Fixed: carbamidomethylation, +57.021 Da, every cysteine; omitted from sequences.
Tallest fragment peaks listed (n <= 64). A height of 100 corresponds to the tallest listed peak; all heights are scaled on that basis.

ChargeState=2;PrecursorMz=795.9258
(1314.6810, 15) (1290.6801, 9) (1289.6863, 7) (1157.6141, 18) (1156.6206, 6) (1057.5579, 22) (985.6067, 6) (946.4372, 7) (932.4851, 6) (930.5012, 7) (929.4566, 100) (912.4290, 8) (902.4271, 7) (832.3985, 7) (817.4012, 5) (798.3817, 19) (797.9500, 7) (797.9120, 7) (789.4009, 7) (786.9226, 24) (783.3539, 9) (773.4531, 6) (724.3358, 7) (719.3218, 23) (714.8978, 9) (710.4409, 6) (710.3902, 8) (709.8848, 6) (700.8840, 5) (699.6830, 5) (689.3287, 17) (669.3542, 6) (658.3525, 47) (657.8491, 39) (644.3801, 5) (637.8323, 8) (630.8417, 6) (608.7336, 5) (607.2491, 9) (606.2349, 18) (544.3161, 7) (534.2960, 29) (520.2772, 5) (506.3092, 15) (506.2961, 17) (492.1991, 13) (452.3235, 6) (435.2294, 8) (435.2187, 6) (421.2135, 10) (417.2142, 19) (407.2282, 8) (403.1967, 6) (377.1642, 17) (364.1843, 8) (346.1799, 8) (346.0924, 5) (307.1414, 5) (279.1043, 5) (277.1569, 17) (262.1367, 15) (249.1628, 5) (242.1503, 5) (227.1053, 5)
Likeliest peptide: YLSAVKPILNDDN(deam)K [confident]
PTMs: deamidation on N13; Elemental formula: C71H115N17O24; Calculated monoisotopic mass: 1589.8301 Da; Share of listed intensity explained: 63%; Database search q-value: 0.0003; Precursor neutral mass: 1589.837 Da; Order not fixed by the main ion series: Y1-L2, N13-K14
Identified fragments: y8 at 929.4566, y12(2+) M+1 at 658.3525, y12(2+) at 657.8491, b5 at 534.2960, p-18(2+) at 786.9226, y6 at 719.3218, y9 at 1057.5579, b4-18 at 417.2142, y5 at 606.2349, b2 at 277.1569, y3 at 377.1642, a5 at 506.2961, y2 at 262.1367, y12 at 1314.6810, y4 at 492.1991, a4 at 407.2282, y8-17 at 912.4290, b3 at 364.1843, b3-18 at 346.1799, y7 at 832.3985, b4 at 435.2187, y10 at 1156.6206, int KPIL at 452.3235, b9 at 985.6067, b6-18 at 644.3801, a2 at 249.1628, y9-18(2+) at 520.2772

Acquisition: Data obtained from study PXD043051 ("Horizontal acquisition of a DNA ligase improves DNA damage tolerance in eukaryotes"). The material is from Adineta vaga. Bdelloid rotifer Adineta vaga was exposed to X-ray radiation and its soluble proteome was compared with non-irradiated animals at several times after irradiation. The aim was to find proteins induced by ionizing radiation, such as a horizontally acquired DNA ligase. Recorded for this sample: material: whole animal soluble protein extract. Proteolysis was carried out with trypsin. Note that the instrument was timsTOF Pro.